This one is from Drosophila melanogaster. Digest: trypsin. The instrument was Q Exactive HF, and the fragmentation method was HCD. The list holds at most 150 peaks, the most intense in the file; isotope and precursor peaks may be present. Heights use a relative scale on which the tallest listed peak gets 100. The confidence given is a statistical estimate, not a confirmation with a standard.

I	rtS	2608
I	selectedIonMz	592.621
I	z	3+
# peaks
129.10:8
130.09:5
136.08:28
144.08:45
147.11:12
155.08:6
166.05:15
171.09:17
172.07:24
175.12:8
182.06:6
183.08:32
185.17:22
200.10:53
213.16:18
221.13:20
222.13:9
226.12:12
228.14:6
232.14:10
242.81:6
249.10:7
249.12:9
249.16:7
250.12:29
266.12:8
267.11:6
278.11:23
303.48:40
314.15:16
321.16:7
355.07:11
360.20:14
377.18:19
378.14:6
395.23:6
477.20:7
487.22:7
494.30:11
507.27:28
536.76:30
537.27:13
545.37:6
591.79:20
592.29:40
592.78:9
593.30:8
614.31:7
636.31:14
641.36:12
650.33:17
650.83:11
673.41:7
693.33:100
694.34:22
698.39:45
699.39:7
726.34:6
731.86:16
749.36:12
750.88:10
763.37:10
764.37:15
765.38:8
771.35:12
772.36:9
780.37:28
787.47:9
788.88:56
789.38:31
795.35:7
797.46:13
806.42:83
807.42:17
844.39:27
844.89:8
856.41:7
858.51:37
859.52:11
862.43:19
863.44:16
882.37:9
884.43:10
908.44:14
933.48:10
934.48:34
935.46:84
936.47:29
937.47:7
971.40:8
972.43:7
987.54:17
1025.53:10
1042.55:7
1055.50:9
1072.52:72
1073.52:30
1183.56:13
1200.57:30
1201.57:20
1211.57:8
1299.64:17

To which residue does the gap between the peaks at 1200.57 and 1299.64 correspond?
The spacing comes out at 99.07. That corresponds to valine (V), residue mass 99.07.

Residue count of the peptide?
15 residues.

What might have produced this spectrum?
1) AQNYVQHELGEFQGR - 0.99

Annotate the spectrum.
136.08 is imm Y, 175.12 is y1, 183.08 is b2-NH3, 200.10 is b2, 228.14 is int. VQ, 232.14 is y2, 250.12 is int. NY-CO, 266.12 is int. QH, 278.11 is int. NY, 314.15 is b3, 360.20 is y3, 377.18 is int. NYV, 507.27 is y4, 536.76 is y9++, 537.27 is y9++ M+1, 636.31 is y5, 650.33 is y11++, 650.83 is y11++ M+1, 693.33 is y6, 694.34 is y6 M+1, 731.86 is y12++, 780.37 is y13-NH3++, 788.88 is y13++, 789.38 is y13++ M+1, 806.42 is y7, 807.42 is y7 M+1, 844.39 is y14-NH3++, 844.89 is y14-NH3++ M+1, 935.46 is y8, 936.47 is y8 M+1, 937.47 is y8 M+2, 1055.50 is y9-NH3, 1072.52 is y9, 1073.52 is y9 M+1, 1183.56 is y10-NH3, 1200.57 is y10, 1201.57 is y10 M+1, 1299.64 is y11

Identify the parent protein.
GEO08987p1 (Dmel\CG5323, Q7JVK8), residues 64 to 78.

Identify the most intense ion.
For m/z 693.33, the assignment is y6: the last 6 residues (GEFQGR), charge 1+.

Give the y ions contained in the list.
y1, y2, y3, y4, y5, y6, y7, y8, y9, y10, y11, y12 and y13.